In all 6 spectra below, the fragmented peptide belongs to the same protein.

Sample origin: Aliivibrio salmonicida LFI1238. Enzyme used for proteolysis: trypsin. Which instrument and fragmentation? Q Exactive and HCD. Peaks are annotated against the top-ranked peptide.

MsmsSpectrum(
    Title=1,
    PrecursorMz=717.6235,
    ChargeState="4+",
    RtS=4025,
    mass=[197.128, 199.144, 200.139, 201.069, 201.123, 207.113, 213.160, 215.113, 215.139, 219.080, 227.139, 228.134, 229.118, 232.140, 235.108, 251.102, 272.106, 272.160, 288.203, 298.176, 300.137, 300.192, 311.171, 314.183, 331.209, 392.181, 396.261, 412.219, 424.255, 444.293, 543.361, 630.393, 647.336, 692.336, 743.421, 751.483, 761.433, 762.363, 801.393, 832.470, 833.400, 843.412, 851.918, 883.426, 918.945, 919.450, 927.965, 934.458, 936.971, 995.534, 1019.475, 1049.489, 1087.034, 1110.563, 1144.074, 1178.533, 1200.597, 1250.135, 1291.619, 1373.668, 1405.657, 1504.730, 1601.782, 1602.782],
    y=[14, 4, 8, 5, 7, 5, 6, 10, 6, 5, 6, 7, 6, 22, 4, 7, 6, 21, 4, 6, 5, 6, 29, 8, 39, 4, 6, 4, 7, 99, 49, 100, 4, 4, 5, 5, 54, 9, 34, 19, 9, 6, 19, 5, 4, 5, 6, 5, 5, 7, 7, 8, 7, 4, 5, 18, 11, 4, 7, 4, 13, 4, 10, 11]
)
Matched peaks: 197.128 = internal-PV, 200.139 = internal-NI-CO, 201.069 = internal-MS-H2O, 201.123 = internal-LD-CO, 207.113 = internal-YA-CO, 213.160 = internal-VI, 215.113 = y2-NH3, 215.139 = internal-IT, 219.080 = internal-MS, 228.134 = internal-NI, 229.118 = internal-LD, 232.140 = y2, 235.108 = internal-YA, 251.102 = internal-SY, 272.160 = b3, 298.176 = internal-TPV, 300.192 = internal-SVI, 311.171 = internal-PVN, 314.183 = y3-NH3, 331.209 = y3, 392.181 = internal-YLD, 412.219 = internal-TPVN, 424.255 = internal-PVNI, 444.293 = y4, 543.361 = y5, 630.393 = y6, 743.421 = y7-H2O, 761.433 = y7, 832.470 = y8, 927.965 = b17-H2O++, 936.971 = b17++, 995.534 = y9, 1087.034 = y19++, 1110.563 = y10, 1200.597 = y21++, 1250.135 = y22++
ID: GITPVNIEDELRGSYLDYAMSVIVGR [very high]

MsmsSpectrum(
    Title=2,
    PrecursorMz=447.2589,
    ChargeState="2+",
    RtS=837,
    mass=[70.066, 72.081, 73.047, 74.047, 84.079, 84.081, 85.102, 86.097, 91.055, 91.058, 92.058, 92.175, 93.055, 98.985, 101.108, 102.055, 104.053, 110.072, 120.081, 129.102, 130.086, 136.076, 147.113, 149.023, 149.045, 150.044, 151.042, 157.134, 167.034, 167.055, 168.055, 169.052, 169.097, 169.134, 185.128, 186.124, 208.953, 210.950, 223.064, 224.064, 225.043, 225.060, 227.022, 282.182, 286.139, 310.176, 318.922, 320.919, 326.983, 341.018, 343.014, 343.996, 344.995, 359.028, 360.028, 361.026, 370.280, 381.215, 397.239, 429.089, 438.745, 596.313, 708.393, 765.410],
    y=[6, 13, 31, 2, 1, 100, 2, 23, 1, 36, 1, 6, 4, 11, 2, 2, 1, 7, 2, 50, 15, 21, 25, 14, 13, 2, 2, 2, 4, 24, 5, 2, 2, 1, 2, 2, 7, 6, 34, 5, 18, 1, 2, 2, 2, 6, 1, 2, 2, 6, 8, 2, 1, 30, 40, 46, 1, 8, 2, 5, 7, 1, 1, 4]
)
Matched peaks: 72.081 = imm V, 84.081 = imm K-NH3, 86.097 = imm L/I, 101.108 = a1, 129.102 = y1-H2O, 130.086 = y1-NH3, 136.076 = imm Y, 147.113 = y1, 169.097 = b2-NH3, 186.124 = b2, 282.182 = b3-NH3, 310.176 = y2, 381.215 = y3, 438.745 = precursor-NH3++, 708.393 = y6, 765.410 = y7
ID: KGIVDAYK [very high]

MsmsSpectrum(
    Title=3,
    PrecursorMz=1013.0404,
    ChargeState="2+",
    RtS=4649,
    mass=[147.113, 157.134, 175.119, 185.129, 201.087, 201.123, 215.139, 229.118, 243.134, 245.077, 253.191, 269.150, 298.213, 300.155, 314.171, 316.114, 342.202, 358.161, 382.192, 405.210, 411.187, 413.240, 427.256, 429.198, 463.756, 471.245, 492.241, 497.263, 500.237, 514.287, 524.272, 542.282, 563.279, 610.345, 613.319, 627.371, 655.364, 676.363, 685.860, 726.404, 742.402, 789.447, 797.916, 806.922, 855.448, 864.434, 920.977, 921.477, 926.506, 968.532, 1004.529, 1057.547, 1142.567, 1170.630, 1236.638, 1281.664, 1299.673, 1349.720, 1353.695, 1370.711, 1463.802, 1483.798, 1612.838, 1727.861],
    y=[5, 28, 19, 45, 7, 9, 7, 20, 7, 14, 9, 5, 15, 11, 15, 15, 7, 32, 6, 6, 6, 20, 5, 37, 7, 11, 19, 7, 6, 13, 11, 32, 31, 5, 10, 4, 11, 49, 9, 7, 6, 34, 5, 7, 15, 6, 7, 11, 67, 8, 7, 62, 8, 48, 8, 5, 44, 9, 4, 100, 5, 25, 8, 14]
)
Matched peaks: 157.134 = a2, 175.119 = y1, 185.129 = b2, 201.087 = internal-AE, 201.123 = internal-LD-CO, 215.139 = internal-EI-CO, 229.118 = internal-LD, 243.134 = internal-EI, 245.077 = internal-DE, 298.213 = b3, 314.171 = internal-EIA, 342.202 = internal-LLD, 358.161 = internal-LDE, 382.192 = internal-LMH, 405.210 = y3, 413.240 = b4, 427.256 = internal-IAEL, 429.198 = internal-DEIA, 471.245 = internal-LLDE, 492.241 = y4, 514.287 = a5, 524.272 = b5-H2O, 542.282 = b5, 563.279 = y5, 627.371 = a6, 655.364 = b6, 676.363 = y6, 685.860 = y12++, 726.404 = b7, 742.402 = y13++, 789.447 = y7, 797.916 = y14-H2O++, 806.922 = y14++, 855.448 = b8, 864.434 = y15++, 920.977 = y16++, 921.477 = y16++ M+1, 926.506 = y8, 968.532 = b9, 1004.529 = precursor-NH3++, 1057.547 = y9, 1170.630 = y10, 1236.638 = b11, 1281.664 = y11-H2O, 1299.673 = y11, 1349.720 = b12, 1353.695 = y12-NH3, 1370.711 = y12, 1483.798 = y13, 1612.838 = y14, 1727.861 = y15
ID: ALLDEIAELMHILASTER [very high]

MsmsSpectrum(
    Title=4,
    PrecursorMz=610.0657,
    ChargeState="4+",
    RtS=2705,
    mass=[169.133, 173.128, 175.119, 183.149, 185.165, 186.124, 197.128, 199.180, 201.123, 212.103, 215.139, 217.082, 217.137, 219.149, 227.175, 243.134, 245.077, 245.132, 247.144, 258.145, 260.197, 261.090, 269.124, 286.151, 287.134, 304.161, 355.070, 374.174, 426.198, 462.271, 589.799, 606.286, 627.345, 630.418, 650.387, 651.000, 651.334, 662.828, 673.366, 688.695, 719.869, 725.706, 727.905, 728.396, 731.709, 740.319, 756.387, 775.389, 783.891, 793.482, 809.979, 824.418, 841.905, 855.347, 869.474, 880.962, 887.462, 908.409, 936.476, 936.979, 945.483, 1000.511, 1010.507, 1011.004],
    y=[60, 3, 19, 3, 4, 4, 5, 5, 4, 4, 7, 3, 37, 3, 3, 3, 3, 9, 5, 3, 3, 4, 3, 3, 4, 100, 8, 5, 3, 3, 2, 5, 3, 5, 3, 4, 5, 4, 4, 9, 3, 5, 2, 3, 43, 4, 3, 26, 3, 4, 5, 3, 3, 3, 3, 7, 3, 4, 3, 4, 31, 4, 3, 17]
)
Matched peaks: 173.128 = internal-TV-CO, 175.119 = y1, 197.128 = internal-IT-H2O, 199.180 = internal-II-CO, 201.123 = internal-TV, 215.139 = internal-IT, 217.082 = internal-DT, 217.137 = a2, 227.175 = internal-II, 243.134 = internal-EI, 245.077 = internal-DE, 245.132 = b2, 261.090 = internal-ME, 286.151 = y2-H2O, 287.134 = y2-NH3, 304.161 = y2, 374.174 = b3, 606.286 = y10++, 651.000 = y16+++, 651.334 = y16+++ M+1, 662.828 = y11++, 688.695 = y17+++, 731.709 = y18+++, 740.319 = y6, 775.389 = y19+++, 783.891 = y13++, 855.347 = y7, 1000.511 = b8
ID: LMEIIRDELITVRDTYGDER [very high]

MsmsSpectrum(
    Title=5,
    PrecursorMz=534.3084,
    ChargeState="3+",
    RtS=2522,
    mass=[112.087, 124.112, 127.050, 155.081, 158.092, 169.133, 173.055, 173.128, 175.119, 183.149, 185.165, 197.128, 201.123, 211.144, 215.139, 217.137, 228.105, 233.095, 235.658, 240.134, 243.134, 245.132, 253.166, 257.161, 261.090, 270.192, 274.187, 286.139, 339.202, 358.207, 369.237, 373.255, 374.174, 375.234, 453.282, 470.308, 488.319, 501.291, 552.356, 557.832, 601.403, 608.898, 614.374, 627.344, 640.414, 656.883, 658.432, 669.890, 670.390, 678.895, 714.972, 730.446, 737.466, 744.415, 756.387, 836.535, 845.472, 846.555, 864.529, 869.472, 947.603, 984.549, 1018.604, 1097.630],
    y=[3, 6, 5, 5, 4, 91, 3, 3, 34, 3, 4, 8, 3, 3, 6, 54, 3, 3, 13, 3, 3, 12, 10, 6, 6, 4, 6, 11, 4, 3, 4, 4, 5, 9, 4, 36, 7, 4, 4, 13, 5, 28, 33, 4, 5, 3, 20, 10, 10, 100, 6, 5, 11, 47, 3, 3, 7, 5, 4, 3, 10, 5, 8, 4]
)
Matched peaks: 112.087 = imm R-NH3, 158.092 = y1-NH3, 173.128 = internal-TV-CO, 175.119 = y1, 197.128 = internal-IT-H2O, 201.123 = internal-TV, 215.139 = internal-IT, 217.137 = a2, 233.095 = internal-ME-CO, 235.658 = y4-H2O++, 243.134 = internal-EI, 245.132 = b2, 257.161 = y2-NH3, 261.090 = internal-ME, 270.192 = internal-IR, 274.187 = y2, 358.207 = y3-NH3, 374.174 = b3, 375.234 = y3, 470.308 = y4-H2O, 488.319 = y4, 501.291 = y8++, 557.832 = y9++, 601.403 = y5, 614.374 = y10++, 669.890 = y11-H2O++, 670.390 = y11-H2O++ M+1, 678.895 = y11++, 730.446 = y6, 744.415 = y12++, 845.472 = y7, 984.549 = y8-NH3, 1097.630 = y9-NH3
ID: LMEIIRDELITVR [very high]
Further peaks fit a co-eluting peptide: GDLVIRPLPGLPVVR/3 at m/z 534.34, with 173.055 = b2, 286.139 = b3, 373.255 = y3, 640.414 = y6, 737.466 = y7, 864.529 = b8, 947.603 = y9, 1018.604 = b10

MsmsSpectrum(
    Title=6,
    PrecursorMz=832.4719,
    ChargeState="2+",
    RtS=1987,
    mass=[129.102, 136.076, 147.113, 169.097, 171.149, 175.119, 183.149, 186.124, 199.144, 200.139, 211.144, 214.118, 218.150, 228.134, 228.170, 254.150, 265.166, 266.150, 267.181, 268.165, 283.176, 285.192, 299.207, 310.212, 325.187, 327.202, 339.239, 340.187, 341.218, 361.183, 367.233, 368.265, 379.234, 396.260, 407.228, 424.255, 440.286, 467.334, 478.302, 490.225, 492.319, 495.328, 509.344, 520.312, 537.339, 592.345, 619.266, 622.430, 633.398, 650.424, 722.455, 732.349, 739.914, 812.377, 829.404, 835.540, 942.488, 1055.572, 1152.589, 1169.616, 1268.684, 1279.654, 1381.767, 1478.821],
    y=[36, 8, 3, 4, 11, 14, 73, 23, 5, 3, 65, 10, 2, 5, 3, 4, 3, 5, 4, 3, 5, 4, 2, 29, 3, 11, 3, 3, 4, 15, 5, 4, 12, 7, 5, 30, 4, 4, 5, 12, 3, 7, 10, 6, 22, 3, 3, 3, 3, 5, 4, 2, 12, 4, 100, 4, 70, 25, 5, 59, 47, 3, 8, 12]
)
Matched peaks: 169.097 = b2-NH3, 175.119 = y1, 183.149 = internal-PI-CO, 186.124 = b2, 200.139 = internal-NI-CO, 211.144 = internal-PI, 214.118 = internal-VN, 228.134 = internal-NI, 265.166 = b3-H2O, 266.150 = b3-NH3, 283.176 = b3, 310.212 = internal-PIV, 327.202 = internal-IVN, 339.239 = internal-KPI, 340.187 = internal-PLE, 341.218 = internal-NIL, 361.183 = y3, 368.265 = a4, 379.234 = b4-NH3, 396.260 = b4, 424.255 = internal-PIVN, 440.286 = internal-IVNI, 467.334 = a5, 478.302 = b5-NH3, 490.225 = y4, 495.328 = b5, 537.339 = internal-PIVNI, 592.345 = b6-NH3, 619.266 = y5, 650.424 = internal-PIVNIL, 722.455 = b7, 732.349 = y6, 739.914 = y13++, 812.377 = y7-NH3, 829.404 = y7, 835.540 = b8, 942.488 = y8, 1055.572 = y9, 1152.589 = y10-NH3, 1169.616 = y10, 1268.684 = y11, 1381.767 = y12, 1478.821 = y13
ID: GKPIVNILPLEEGER [very high]

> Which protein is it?
DNA gyrase subunit A (gyrA, B6EN41).

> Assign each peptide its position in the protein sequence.
GITPVNIEDELRGSYLDYAMSVIVGR (13-38), KGIVDAYK (233-240), ALLDEIAELMHILASTER (485-502), LMEIIRDELITVR (503-515), LMEIIRDELITVRDTYGDER (503-522), GKPIVNILPLEEGER (621-635).

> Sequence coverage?
In residues: 87 of 885, or 10%.